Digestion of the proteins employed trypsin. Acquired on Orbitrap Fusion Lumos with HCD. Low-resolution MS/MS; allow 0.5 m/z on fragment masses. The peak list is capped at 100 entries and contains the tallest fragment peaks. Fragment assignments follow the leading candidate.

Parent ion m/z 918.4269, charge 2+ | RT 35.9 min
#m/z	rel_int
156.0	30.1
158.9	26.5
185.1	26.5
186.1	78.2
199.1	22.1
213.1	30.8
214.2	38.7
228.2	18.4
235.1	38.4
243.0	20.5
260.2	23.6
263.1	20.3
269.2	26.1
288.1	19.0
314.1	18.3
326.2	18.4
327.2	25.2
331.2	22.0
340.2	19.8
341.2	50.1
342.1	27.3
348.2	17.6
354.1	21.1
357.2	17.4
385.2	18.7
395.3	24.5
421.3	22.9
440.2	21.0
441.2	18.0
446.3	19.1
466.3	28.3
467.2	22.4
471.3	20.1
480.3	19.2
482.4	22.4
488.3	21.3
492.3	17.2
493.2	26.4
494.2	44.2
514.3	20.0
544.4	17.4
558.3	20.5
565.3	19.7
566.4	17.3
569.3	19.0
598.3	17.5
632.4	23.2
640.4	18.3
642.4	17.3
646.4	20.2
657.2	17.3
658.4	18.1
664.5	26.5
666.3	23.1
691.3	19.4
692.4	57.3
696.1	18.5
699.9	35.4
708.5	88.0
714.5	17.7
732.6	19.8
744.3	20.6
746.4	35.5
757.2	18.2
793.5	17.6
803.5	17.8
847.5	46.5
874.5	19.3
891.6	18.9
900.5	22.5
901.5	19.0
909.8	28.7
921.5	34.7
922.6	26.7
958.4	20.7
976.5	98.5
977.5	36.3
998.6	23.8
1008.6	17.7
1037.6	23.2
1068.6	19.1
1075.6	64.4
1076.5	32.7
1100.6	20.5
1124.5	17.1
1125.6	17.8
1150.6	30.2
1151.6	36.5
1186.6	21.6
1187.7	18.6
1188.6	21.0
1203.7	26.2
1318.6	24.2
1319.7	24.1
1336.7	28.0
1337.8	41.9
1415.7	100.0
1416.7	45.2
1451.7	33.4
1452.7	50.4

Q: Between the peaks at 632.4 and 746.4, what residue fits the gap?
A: The interval measures 114.0 and matches asparagine (N), residue mass 114.0.

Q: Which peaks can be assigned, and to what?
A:
mz,ion
260.2,y2
288.1,b3-H2O
331.2,y3
421.3,b4
446.3,y4
632.4,y5
708.5,y12 2+
744.3,b7-NH3
746.4,y6
847.5,y7
958.4,y8-H2O
976.5,y8
977.5,y8 M+1
1075.6,y9
1076.5,y9 M+1
1186.6,y10-NH3 or b11-H2O
1203.7,y10
1318.6,y11
1319.7,y11 M+1
1415.7,y12
1416.7,y12 M+1

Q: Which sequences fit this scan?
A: ASFDPDQVETNWDAIK - 0.99